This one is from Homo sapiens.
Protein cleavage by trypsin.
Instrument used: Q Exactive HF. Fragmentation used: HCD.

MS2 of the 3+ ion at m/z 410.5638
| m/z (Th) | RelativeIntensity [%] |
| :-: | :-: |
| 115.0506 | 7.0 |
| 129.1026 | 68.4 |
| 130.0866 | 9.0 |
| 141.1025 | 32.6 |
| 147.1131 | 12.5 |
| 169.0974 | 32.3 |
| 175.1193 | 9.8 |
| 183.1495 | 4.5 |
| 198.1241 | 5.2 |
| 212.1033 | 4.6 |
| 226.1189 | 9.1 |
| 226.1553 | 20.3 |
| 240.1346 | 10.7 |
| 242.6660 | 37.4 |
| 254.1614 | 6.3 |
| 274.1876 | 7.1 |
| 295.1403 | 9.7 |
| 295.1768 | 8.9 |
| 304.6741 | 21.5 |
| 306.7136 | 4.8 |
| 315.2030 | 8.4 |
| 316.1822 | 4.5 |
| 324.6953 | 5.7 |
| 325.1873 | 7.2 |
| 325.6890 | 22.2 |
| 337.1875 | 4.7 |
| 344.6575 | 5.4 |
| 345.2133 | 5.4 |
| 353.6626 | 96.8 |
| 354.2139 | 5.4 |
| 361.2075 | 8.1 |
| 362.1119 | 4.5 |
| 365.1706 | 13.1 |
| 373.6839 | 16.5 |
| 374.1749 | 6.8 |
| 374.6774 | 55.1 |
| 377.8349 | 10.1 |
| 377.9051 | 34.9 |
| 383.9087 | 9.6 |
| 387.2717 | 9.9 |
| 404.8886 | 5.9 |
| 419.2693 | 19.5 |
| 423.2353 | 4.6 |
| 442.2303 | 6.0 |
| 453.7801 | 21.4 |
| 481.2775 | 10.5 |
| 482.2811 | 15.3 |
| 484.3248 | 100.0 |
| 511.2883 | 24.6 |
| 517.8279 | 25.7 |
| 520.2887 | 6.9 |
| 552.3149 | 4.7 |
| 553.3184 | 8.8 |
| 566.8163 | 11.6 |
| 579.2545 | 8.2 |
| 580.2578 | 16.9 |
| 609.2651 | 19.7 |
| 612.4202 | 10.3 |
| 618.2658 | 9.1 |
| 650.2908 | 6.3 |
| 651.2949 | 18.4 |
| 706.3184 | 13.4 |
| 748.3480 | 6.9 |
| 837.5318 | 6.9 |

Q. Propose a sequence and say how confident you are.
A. PKS[+79.9663]PQKPIVR
Confidence: confident

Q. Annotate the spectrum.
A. y4 (484.3248) | y4(2+) (242.6660) | precursor-98(3+) (377.9051) | y9-98(2+) (517.8279) | y8-98(2+) (453.7801) | b2 (226.1553) | y7(2+) (419.2693) | b6(2+) (373.6839) | b6-17(2+) (365.1706) | y9(2+) (566.8163) | y5 (612.4202) | y3 (387.2717) | y1 (175.1193) | b5 (618.2658) | b3-98 (295.1768) | y2 (274.1876) | y7 (837.5318) | b5-98 (520.2887) | precursor-17(3+) (404.8886) | b6-98(2+) (324.6953) | internal PQK (354.2139) | y5(2+) (306.7136)

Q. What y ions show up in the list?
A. y1, y2, y3, y4, y5, y7 and y9.

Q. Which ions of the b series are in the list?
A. b2, b5 and b6.

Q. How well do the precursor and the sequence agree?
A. Expected m/z 410.5637; deviation +0.2 ppm.

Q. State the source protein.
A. Serine/threonine-protein kinase B-raf (BRAF, P15056), residues 149 to 158.